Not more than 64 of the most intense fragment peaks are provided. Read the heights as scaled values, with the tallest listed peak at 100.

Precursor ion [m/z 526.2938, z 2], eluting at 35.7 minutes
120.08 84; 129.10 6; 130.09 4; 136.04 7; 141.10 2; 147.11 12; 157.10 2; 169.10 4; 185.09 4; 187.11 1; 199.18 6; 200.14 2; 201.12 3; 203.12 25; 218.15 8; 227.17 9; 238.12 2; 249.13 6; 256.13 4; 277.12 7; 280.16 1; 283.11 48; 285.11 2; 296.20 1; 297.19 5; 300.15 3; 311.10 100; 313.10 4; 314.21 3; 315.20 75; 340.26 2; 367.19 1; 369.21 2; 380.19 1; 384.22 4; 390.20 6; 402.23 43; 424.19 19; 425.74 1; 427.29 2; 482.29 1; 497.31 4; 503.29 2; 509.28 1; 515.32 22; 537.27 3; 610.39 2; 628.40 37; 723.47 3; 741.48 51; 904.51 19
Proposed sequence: FM[Dioxidation]ILLSPAK - fairly confident
Formula: C49H82N10O13S; Cleavages seen: 8 of 8; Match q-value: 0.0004; Neutral mass: 1050.573 Da; Order not fixed by the main ion series: none
Labelled peaks: imm. F 120.08; y1-H2O 129.10; y1-NH3 130.09; int. PA-CO 141.10; y1 147.11; int. SP-CO 157.10; int. PA 169.10; int. SP 185.09; int. IL-CO 199.18; y2-H2O 200.14; y2-NH3 201.12; y2 218.15; int. IL 227.17; int. SPA-H2O 238.12; int. M[Dioxidation]I-CO 249.13; int. SPA 256.13; int. M[Dioxidation]I 277.12; a2 283.11; int. LLS-H2O 296.20; y3-H2O 297.19; b2 311.10; int. LLS 314.21; y3 315.20; int. ILL 340.26; int. LSPA 369.21; y4-H2O 384.22; int. M[Dioxidation]IL 390.20; y4 402.23; b3 424.19; int. ILLS 427.29; y5-H2O 497.31; int. M[Dioxidation]ILL 503.29; a4 509.28; y5 515.32; b4 537.27; y6-H2O 610.39; y6 628.40; y7-H2O 723.47; y7 741.48; y8 904.51

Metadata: Organism(s): Flavobacterium johnsoniae UW101. Recorded for this sample: strain: UW101; material: soluble fraction; extract: SDS-PAGE gel bands, trypsin digest. Enzyme: trypsin. Instrument | Orbitrap Fusion Lumos.